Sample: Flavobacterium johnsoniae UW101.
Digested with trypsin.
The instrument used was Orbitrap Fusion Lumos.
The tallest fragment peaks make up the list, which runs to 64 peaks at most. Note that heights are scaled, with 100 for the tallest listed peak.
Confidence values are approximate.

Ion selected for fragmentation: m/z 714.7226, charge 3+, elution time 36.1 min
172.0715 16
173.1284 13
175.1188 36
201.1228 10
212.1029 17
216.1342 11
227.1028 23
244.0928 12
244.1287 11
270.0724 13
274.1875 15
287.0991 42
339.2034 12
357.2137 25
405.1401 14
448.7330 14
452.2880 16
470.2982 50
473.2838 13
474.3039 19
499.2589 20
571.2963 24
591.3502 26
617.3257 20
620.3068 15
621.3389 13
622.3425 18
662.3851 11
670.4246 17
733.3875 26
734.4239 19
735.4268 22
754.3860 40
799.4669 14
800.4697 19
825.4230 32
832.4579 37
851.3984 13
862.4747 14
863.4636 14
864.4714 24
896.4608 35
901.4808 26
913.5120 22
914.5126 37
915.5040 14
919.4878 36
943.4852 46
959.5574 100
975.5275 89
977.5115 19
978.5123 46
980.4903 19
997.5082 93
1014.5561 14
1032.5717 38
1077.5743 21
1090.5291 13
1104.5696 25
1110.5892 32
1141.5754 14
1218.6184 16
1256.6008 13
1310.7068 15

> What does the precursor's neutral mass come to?
That works out to 2141.146 Da: (m/z − 1.00728) × 3.

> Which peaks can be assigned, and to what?
617.3257 y5 | 754.3860 y6 | 825.4230 y7 | 896.4608 y8 | 448.7330 y8^2 | 997.5082 y9 | 499.2589 y9^2 | 1110.5892 y10 | 1310.7068 y12 | 620.3068 b6 | 733.3875 b7 | 832.4579 b8 | 919.4878 b9 | 1032.5717 b10 | 357.2137 y3-NH3 | 901.4808 b9-H2O | 1014.5561 b10-H2O | 244.1287 int. TAA

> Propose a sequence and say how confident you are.
FGSKAELVSLITAAHNENIK - 99%
Probable co-eluting peptide: LDKIPSLAPVFTK (2+), giving 470.2982 b4 | 591.3502 y5 | 662.3851 y6 | 959.5574 y9